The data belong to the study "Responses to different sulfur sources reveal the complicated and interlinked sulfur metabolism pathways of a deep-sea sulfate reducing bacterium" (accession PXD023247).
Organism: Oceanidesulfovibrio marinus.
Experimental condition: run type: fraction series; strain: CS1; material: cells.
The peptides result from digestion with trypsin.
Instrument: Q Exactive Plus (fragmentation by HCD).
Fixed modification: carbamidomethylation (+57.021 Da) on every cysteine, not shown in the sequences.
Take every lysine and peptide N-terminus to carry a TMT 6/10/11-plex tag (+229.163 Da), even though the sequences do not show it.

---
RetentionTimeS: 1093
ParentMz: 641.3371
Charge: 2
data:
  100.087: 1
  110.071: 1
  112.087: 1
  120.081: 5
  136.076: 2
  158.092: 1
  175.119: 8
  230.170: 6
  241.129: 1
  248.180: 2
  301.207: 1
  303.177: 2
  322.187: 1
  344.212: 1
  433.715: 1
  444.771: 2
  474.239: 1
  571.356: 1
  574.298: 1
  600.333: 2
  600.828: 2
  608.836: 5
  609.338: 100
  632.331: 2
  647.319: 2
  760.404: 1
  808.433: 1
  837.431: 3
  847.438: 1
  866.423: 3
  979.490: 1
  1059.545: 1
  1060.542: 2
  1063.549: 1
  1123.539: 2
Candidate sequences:
1) NSSEISLM(ox)R (confidence 90%)
PTMs: oxidation on M8
Molecular formula: C49[13C]4H93N14[15N]O19S
Calculated mass: 1280.6597 Da
Source protein: Methionine aminopeptidase (map, A0A6P1ZDX2)
Taxon: Oceanidesulfovibrio marinus
Fragment matches:
y1	175.119
b1	344.212
b4	647.319
b5	760.404
b6	847.438
y1-17	158.092
y5-64	571.356
precursor-64^2+	609.338
precursor-18^2+	632.331
imm(R-17)	112.087
cleaved tag	230.170